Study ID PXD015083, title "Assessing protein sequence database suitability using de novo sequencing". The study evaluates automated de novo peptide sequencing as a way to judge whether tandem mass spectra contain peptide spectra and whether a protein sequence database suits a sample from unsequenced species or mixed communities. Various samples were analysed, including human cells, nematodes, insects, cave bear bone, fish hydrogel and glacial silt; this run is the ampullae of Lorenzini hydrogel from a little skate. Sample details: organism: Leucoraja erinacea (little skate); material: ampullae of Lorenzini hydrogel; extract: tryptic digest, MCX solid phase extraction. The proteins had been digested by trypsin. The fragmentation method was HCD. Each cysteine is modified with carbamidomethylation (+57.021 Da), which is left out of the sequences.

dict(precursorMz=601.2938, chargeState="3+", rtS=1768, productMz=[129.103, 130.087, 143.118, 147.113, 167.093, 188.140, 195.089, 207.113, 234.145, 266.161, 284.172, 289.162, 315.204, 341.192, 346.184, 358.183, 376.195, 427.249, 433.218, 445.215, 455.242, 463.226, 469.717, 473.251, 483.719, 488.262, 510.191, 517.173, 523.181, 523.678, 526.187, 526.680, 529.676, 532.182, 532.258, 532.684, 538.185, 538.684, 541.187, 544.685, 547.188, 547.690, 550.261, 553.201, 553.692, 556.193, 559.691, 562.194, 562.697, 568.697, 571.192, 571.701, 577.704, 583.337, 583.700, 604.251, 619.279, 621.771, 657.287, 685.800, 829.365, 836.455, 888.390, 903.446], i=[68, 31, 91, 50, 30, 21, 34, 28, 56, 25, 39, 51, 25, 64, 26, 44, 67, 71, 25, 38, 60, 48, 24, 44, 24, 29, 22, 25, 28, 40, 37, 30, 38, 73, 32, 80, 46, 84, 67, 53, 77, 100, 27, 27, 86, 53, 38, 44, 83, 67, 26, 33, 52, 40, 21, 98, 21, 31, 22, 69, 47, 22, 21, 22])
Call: ATCRDPQHFEAGVVSK
Chance of being right: 99%
Modified residues: only the fixed ones
Chemical formula: C76H120N24O25S
Error: +1.0 ppm
Explained intensity: 19%
Bond coverage: 8 of 15
Protein match: Transcobalamin 1 (TCN1, A0A0B4UD87)
Protein positions: 99-114
Precursor neutral mass: 1800.860 Da
Order not shown by the fragments: A1-D5, P6-Q7, F9-E10
Fragment assignments: 129.10 (y1-H2O), 130.09 (y1-NH3), 147.11 (y1), 234.15 (y2), 315.20 (y3-H2O), 483.72 (b8++), 604.25 (b5), 621.77 (b10++), 657.29 (b11++), 685.80 (b12++), 829.37 (b7), 836.46 (y8)